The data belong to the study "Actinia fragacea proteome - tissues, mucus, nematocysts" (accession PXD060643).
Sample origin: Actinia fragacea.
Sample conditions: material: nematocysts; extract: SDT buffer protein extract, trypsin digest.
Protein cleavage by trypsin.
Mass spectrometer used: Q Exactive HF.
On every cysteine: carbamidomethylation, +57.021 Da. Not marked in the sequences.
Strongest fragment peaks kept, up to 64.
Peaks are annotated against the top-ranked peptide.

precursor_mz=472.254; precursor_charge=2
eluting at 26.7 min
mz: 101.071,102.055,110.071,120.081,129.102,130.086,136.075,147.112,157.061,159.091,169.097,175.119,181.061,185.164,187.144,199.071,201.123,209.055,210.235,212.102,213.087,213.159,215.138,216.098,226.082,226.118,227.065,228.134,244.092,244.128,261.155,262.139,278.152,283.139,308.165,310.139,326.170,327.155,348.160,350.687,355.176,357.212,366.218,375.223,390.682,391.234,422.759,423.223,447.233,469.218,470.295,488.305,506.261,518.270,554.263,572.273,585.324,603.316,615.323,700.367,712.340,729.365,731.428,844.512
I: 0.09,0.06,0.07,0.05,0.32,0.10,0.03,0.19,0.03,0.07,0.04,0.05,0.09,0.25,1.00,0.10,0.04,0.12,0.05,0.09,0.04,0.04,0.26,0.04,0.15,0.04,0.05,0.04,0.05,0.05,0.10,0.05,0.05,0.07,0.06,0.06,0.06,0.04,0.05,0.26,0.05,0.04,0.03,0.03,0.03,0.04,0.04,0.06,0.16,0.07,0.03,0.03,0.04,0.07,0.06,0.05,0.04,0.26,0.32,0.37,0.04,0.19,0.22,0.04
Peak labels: a2+ at 187.144 | y1-H2O+ at 129.102 | y5+ at 615.323 | b2+ at 215.138 | y6+ at 729.365 | y1+ at 147.112 | y3+ at 447.233 | y1-NH3+ at 130.086 | y2+ at 261.155 | NPA internal at 283.139 | NPAW internal at 469.218 | immonium W at 159.091 | y4+ at 518.270 | y5++ at 308.165 | PAW internal at 355.176 | y2-NH3+ at 244.128 | y6-NH3+ at 712.340
First choice: TLNPAWNK (confidence 99%)
Chemical formula: C43H66N12O12
Calculated mass: 942.4923 Da
Bonds covered: 6 of 7
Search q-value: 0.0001
Observed mass: 942.493 Da
Order not fixed by the main ion series: T1-L2